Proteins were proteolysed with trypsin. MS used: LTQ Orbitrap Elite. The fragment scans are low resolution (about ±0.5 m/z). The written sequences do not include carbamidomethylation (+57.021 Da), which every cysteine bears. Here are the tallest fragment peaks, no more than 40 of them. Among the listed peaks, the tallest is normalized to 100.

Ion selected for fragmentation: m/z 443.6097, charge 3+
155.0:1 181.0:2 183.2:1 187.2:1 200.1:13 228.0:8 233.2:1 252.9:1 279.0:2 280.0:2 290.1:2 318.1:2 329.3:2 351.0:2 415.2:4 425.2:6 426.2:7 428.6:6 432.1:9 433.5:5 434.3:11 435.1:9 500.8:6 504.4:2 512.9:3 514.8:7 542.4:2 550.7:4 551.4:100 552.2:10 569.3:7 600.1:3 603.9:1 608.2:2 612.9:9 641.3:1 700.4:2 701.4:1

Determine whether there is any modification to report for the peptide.
Yes, the following: a heavy SILAC label on R11.

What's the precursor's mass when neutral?
Result 1327.807 Da; calc: (m/z − 1.00728) × 3.

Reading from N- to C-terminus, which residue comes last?
Arginine, R.

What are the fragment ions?
504.4 = y4, 500.8 = y8++, 551.4 = y9++ +T, 608.2 = y10++ +I, 228.0 = b2 +NI, 542.4 = y9-H2O++, 200.1 = a2

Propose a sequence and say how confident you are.
#1 NITVIFHPLLR(+6.02) (confidence 0.99)

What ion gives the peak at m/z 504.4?
What appears at m/z 504.4 is y4, namely the last 4 residues (PLLR), charge 1+.

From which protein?
Exocyst complex component 4 (EXOC4, Q96A65), residues 495 to 505.

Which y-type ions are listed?
y4, y8, y9 and y10.